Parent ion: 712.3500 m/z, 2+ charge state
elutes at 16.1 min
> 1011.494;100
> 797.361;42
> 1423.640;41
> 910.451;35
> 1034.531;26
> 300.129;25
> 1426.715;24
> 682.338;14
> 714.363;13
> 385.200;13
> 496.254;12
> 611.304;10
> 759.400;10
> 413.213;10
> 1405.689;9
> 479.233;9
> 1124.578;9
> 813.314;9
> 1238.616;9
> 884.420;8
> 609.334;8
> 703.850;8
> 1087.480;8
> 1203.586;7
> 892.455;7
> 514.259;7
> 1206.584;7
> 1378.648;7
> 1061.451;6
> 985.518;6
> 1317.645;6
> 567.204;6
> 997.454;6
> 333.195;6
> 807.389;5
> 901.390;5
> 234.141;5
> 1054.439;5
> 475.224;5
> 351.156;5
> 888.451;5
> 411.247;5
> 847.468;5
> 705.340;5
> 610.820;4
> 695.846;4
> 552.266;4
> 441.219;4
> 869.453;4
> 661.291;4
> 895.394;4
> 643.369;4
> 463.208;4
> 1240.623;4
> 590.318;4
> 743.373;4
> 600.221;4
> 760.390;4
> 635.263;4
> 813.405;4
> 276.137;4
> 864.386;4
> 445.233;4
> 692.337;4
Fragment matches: 234.141 -> y(2) +SK, 611.304 -> y(5) +DYV, 682.338 -> y(6) +A, 797.361 -> y(7) +D, 910.451 -> y(8) +I, 1011.494 -> y(9) +T, 1124.578 -> y(10) +I, 1238.616 -> y(11) +N, 300.129 -> b(3) +GQN, 413.213 -> b(4) +I, 514.259 -> b(5) +T, 813.405 -> b(8) +IDA, 496.254 -> b(5)-H2O, 609.334 -> b(6)-H2O
Top hit: GQNITIDADYVSK
ID confidence: very strong
Molecular formula: C61H98N16O23
Calculated mass: 1422.6991 Da
Explained intensity: 44%
Backbone bonds with an ion: 8 of 12
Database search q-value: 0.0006
Precursor neutral mass: 1422.685 Da
Order not shown by the fragments: G1-Q2, D9-V11, S12-K13

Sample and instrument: Digestion: trypsin. Spectra were acquired on timsTOF Pro.